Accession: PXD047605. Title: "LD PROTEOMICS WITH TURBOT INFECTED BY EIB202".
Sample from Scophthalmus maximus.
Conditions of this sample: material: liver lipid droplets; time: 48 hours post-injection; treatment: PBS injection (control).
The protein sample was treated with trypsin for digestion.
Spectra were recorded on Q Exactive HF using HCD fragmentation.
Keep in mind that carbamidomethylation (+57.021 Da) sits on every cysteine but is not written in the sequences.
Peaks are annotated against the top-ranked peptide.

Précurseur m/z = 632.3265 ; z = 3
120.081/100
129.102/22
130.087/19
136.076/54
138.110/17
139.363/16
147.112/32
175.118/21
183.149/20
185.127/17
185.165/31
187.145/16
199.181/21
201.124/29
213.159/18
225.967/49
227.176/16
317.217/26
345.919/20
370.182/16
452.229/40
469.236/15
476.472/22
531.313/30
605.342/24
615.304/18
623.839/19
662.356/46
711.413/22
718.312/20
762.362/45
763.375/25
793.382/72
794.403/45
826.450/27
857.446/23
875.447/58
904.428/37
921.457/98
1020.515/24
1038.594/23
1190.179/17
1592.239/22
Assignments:
147.112,y1 +K
317.217,y3 +GI
531.313,y5 +VD
662.356,y6 +M
793.382,y7 +M
921.457,y8 +Q
1020.515,y9 +V
762.362,b7
875.447,b8 +L
129.102,y1-H2O
130.087,y1-NH3
904.428,y8-NH3
452.229,y8-H2O^2+
615.304,b6-H2O
857.446,b8-H2O
185.165,int LV-CO
213.159,int LV
120.081,imm(F)
Rank 1: LGFSEVELVQMMVDGIK
Confidence in the match: very strong
Chemical formula: C84H139N19O26S2 | Calculated monoisotopic mass: 1893.9580 Da | Explained intensity: 55% | Cleavages seen: 8 of 16 | Stretches of unproven order: L1-E7, V13-D14, G15-I16